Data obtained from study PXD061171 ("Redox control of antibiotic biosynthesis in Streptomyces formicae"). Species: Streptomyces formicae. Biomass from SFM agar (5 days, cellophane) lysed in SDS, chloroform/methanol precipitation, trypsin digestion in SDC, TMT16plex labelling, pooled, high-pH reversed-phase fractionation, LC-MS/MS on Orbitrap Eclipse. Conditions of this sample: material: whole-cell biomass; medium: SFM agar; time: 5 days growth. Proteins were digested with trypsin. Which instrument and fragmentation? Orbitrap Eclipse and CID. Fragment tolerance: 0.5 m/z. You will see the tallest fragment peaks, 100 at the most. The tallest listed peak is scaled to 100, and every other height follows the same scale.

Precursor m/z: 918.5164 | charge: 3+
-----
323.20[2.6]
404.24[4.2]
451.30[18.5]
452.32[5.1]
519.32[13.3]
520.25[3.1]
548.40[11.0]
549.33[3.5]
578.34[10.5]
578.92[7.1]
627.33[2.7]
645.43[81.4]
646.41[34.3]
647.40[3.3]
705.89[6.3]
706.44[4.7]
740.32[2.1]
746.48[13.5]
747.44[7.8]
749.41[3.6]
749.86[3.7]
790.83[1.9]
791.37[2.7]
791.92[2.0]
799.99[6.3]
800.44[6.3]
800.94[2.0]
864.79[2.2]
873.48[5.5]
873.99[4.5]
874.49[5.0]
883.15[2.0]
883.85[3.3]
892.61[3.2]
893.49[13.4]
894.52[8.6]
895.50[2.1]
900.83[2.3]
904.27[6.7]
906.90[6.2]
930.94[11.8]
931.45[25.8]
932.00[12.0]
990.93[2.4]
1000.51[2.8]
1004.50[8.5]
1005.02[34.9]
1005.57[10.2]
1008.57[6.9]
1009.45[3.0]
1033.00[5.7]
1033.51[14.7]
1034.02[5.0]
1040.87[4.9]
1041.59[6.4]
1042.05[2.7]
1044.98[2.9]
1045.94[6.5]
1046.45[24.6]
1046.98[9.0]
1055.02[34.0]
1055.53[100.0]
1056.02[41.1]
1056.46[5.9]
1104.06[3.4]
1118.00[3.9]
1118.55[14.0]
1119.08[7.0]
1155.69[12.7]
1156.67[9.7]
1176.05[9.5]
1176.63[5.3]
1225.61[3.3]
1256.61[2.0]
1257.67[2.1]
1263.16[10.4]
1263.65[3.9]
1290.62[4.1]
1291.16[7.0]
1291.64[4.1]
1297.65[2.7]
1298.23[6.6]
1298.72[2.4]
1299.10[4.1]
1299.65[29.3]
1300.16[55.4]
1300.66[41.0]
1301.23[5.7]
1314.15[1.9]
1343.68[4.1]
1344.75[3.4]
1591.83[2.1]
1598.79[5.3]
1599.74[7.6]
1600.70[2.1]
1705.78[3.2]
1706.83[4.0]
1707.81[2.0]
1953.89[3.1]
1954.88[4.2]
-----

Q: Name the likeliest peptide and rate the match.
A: {"[TMTpro]-VDFGK[TMTpro]PSASTFDFTPPK[TMTpro]": 0.99}

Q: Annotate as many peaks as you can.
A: 451.30 is y1; 548.40 is y2; 645.43 is y3; 323.20 is y3^2+; 746.48 is y4; 893.49 is y5; 1008.57 is y6; 1256.61 is y8; 1343.68 is y9; 1118.55 is y15^2+; 1176.05 is y16^2+; 404.24 is b1; 519.32 is b2; 705.89 is b8^2+; 749.41 is b9^2+; 873.48 is b11^2+; 931.45 is b12^2+; 1005.02 is b13^2+; 1055.53 is b14^2+; 578.34 is b5^2+ or y7^2+; 1046.45 is b14-H2O^2+ or b14-NH3^2+; 1155.69 is b5 or y7; 452.32 is y1 isotope; 520.25 is b2 isotope; 549.33 is y2 isotope; 646.41 is y3 isotope; 747.44 is y4 isotope; 894.52 is y5 isotope; 1009.45 is y6 isotope; 1344.75 is y9 isotope

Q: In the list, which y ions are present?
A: y1, y2, y3, y4, y5, y6, y8, y9, y15 and y16.